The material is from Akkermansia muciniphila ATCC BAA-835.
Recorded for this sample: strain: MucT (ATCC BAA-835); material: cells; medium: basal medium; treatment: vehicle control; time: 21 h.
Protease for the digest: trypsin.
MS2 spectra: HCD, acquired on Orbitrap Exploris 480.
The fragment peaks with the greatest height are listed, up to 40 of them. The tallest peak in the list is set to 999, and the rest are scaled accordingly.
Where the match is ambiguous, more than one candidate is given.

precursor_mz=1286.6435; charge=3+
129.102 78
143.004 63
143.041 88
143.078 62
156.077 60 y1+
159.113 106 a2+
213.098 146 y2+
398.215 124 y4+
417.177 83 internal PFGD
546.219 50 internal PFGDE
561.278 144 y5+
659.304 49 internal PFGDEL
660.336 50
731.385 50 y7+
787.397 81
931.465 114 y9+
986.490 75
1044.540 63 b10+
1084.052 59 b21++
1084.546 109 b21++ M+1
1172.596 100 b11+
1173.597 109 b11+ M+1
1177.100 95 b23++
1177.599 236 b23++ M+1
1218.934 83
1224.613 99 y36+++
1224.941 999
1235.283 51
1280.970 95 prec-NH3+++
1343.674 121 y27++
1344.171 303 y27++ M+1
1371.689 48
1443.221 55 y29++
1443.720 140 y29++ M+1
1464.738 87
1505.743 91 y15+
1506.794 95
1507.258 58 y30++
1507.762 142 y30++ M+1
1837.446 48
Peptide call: SVPFGDELKAQPQGGGVTLREADGGVVFDAEAVYGKGH
P(correct): 0.90
Competing matches: none in contention
Elemental formula: C170H261N47O56
Precursor mass error: +1.7 ppm
Matched intensity: 59%
Bonds covered: 13 of 37
Source protein: Phosphoribosyl-AMP cyclohydrolase (hisI, B2UPH1)
Residues: 126-163
Organism: Akkermansia muciniphila
Precursor neutral mass: 3856.909 Da
Order not fixed by the main ion series: S1-V2, P3-L8, P12-E21, A22-D23, G24-D29, A30-E31, A32-V33, G35-K36